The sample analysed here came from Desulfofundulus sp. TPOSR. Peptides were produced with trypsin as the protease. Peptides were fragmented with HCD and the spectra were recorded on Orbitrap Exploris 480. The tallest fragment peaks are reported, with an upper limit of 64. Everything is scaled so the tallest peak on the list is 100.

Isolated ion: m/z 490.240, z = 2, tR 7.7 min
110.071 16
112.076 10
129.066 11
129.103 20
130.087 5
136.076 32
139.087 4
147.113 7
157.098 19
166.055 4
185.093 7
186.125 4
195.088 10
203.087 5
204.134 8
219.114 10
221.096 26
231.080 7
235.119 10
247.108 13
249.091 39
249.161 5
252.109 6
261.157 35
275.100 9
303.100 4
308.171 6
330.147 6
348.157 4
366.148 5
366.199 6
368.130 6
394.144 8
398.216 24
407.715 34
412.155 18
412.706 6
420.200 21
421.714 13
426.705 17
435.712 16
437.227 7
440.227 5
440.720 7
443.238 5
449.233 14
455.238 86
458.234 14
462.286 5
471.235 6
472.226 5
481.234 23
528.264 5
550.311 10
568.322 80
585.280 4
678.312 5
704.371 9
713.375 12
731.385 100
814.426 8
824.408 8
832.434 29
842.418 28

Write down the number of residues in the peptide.
Its length is 9 residues.

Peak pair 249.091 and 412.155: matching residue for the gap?
The observed gap, 163.064, agrees with the residue mass of tyrosine (Y), 163.063.

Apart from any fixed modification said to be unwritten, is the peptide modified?
Yes. Modification(s): oxidation on M1.

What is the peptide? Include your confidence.
M[+15.9949]TYIGHGGK
Match probability: 99%

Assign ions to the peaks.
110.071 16 Imm-H
112.076 10 unknown
129.066 11 unknown
129.103 20 y1-H2O
130.087 5 y1-NH3
136.076 32 Imm-Y
139.087 4 unknown
147.113 7 y1
157.098 19 unknown
166.055 4 unknown
185.093 7 b2-CH4SO
186.125 4 y2-H2O
195.088 10 GH internal
203.087 5 unknown
204.134 8 y2
219.114 10 unknown
221.096 26 a2
231.080 7 b2-H2O
235.119 10 unknown
247.108 13 unknown
249.091 39 b2
249.161 5 unknown
252.109 6 GHG internal
261.157 35 y3
275.100 9 unknown
303.100 4 unknown
308.171 6 IGH internal
330.147 6 unknown
348.157 4 b3-CH4SO
366.148 5 unknown
366.199 6 y7++
368.130 6 unknown
394.144 8 b3-H2O
398.216 24 y4
407.715 34 y8-H2O++
412.155 18 b3
412.706 6 unknown
420.200 21 unknown
421.714 13 unknown
426.705 17 unknown
435.712 16 unknown
437.227 7 unknown
440.227 5 unknown
440.720 7 unknown
443.238 5 unknown
449.233 14 unknown
455.238 86 y5
458.234 14 unknown
462.286 5 unknown
471.235 6 YIGH internal
472.226 5 unknown
481.234 23 p-H2O++
528.264 5 unknown
550.311 10 unknown
568.322 80 y6
585.280 4 unknown
678.312 5 unknown
704.371 9 unknown
713.375 12 unknown
731.385 100 y7
814.426 8 y8-H2O
824.408 8 unknown
832.434 29 y8
842.418 28 unknown